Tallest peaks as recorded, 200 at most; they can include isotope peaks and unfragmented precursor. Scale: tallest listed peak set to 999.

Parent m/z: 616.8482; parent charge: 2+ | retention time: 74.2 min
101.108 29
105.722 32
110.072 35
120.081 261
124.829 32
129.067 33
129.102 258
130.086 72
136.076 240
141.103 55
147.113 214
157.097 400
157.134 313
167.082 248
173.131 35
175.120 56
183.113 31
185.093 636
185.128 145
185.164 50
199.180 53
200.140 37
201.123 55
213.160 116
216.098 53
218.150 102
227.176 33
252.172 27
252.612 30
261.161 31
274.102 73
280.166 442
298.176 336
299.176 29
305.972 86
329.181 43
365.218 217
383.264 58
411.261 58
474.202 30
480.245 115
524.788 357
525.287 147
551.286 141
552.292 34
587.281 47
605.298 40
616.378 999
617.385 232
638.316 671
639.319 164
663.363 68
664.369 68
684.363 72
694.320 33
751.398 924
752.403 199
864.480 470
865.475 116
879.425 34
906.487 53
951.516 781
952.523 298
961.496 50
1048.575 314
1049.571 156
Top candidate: LAPSILSADFAK
Confidence: 99%
PTMs: none | Chemical formula: C57H93N13O17 | Calculated monoisotopic mass: 1231.6812 Da | Precursor mass error: +0.5 ppm | Explained intensity: 75% | Cleavages seen: 10 of 11 | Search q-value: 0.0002
Peaks accounted for: imm. K = 101.108, imm. F = 120.081, y1-H2O = 129.102, y1-NH3 = 130.086, y1 = 147.113, PS-CO internal = 157.097, a2 = 157.134, PS-H2O internal = 167.082, PS internal = 185.093, b2 = 185.128, IL-CO internal = 199.180, y2-H2O = 200.140, y2-NH3 = 201.123, y2 = 218.150, IL internal = 227.176, SAD internal = 274.102, PSI-H2O internal = 280.166, PSI internal = 298.176, y3 = 365.218, PSIL internal = 411.261, y4 = 480.245, y10++ = 524.788, y10++ M+1 = 525.287, y5 = 551.286, y5 M+1 = 552.292, y6 = 638.316, y6 M+1 = 639.319, y7 = 751.398, y7 M+1 = 752.403, y8 = 864.480, y9 = 951.516, y9 M+1 = 952.523, y10 = 1048.575, y10 M+1 = 1049.571

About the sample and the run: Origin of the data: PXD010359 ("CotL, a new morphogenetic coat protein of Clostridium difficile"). The biological source of the sample is Clostridioides difficile 630. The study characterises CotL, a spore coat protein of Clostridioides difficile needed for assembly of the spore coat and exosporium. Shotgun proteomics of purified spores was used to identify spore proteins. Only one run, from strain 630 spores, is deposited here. The proteins had been digested by trypsin. Mass spectrometer: Q Exactive HF. Fragmentation method: HCD.